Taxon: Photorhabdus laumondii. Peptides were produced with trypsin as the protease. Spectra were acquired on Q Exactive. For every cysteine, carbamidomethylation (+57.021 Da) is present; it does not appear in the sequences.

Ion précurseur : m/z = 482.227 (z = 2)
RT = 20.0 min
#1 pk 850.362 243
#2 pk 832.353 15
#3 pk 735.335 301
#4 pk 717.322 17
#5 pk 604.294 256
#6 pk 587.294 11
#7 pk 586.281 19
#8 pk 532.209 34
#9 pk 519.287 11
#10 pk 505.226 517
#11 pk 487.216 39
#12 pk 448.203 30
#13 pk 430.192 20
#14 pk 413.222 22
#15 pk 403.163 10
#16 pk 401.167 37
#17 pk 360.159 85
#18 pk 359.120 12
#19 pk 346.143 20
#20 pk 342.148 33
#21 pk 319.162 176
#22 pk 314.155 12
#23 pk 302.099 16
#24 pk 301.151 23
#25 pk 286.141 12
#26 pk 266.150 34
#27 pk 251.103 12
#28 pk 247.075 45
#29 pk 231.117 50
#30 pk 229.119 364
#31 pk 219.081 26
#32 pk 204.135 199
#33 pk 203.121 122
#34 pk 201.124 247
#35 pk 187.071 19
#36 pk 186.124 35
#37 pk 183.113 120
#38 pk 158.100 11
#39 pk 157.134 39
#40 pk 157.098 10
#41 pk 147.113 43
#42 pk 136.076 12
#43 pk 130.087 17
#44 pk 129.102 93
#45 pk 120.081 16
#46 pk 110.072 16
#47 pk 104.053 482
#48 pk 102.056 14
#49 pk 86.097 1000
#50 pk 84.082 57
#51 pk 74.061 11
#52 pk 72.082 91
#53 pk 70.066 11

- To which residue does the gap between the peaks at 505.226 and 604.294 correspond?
  gap=99.068; residue=valine (V); residue mass=99.068

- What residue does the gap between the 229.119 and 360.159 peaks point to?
  The gap is 131.040, which matches methionine (M), residue mass 131.040.

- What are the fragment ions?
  {"imm. V": 72.082, "imm. K-NH3": 84.082, "imm. L/I": 86.097, "imm. E": 102.056, "imm. M": 104.053, "y1-H2O": 129.102, "y1-NH3": 130.087, "y1": 147.113, "internal-VG": 157.098, "y2-H2O": 186.124, "internal-GE": 187.071, "a2": 201.124, "internal-MV-CO": 203.121, "y2": 204.135, "internal-DM-CO": 219.081, "b2": 229.119, "internal-MV": 231.117, "internal-DM": 247.075, "internal-VGE": 286.141, "y3-H2O": 301.151, "internal-GED": 302.099, "y3": 319.162, "b3-H2O": 342.148, "internal-DMV": 346.143, "internal-GEDG": 359.120, "b3": 360.159, "internal-VGED": 401.167, "internal-DMVG": 403.163, "y4-H2O": 430.192, "y4": 448.203, "y5-H2O": 487.216, "y5": 505.226, "y6-H2O": 586.281, "y6-H2O iso1": 587.294, "y6": 604.294, "y7-H2O": 717.322, "y7": 735.335, "y8-H2O": 832.353, "y8": 850.362}

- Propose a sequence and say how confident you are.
  LDMVGEDGK
Reliability: 0.99